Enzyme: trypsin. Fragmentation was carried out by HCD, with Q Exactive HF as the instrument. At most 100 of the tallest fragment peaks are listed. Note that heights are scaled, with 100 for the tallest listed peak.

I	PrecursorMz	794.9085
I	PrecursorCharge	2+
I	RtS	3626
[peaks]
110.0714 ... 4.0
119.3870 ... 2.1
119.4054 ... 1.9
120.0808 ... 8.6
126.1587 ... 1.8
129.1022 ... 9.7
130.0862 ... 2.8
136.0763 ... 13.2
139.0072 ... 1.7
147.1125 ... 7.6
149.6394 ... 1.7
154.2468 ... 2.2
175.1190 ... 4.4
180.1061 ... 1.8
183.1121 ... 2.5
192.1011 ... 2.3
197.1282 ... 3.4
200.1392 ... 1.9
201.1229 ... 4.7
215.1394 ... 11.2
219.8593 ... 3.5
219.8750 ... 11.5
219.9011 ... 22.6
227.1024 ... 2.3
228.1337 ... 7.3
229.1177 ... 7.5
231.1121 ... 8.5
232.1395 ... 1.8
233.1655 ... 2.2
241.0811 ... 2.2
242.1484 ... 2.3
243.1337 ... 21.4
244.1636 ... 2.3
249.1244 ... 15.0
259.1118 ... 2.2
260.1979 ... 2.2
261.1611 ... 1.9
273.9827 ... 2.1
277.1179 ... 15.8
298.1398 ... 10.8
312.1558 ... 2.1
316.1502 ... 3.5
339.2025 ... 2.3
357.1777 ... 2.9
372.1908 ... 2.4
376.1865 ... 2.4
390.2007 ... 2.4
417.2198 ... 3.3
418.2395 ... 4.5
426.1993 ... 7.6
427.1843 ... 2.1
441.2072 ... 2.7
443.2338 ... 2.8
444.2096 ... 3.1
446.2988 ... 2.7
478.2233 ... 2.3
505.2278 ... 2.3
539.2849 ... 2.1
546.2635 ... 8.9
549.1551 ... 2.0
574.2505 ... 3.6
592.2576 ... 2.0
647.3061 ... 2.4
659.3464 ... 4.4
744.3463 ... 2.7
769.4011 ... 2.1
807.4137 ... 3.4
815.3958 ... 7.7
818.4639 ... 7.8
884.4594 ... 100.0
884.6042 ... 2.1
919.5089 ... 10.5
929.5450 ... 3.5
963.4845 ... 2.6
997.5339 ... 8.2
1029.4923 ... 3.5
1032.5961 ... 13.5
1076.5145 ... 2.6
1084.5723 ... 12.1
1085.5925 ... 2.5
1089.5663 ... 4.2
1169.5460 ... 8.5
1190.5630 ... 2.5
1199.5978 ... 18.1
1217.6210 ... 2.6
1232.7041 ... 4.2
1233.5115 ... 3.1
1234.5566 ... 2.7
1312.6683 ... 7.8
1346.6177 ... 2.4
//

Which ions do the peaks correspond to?
175.1190 [y_1]; 417.2198 [y_3]; 546.2635 [y_4]; 659.3464 [y_5]; 884.4594 [y_7]; 997.5339 [y_8]; 1084.5723 [y_9]; 1199.5978 [y_10]; 1312.6683 [y_11]; 277.1179 [b_2]; 390.2007 [b_3]; 505.2278 [b_4]; 592.2576 [b_5]; 769.4011 [y_6-18]; 259.1118 [b_2-18]; 372.1908 [b_3-18]; 574.2505 [b_5-18]; 249.1244 [a_2]; 183.1121 [SL-18 internal]; 201.1229 [SL internal]; 215.1394 [IE-28 internal]; 229.1177 [ID internal]; 233.1655 [FI-28 internal]; 242.1484 [QI internal]; 243.1337 [IE internal]; 261.1611 [FI internal]; 298.1398 [IDS-18 internal]; 316.1502 [IDS internal]; 339.2025 [LPQ internal]; 376.1865 [FID internal]; 120.0808 [immonium F]

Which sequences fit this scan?
1) EFIDSLPQIEQNR [good, 90%]

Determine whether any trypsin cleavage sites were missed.
Missed sites: 0.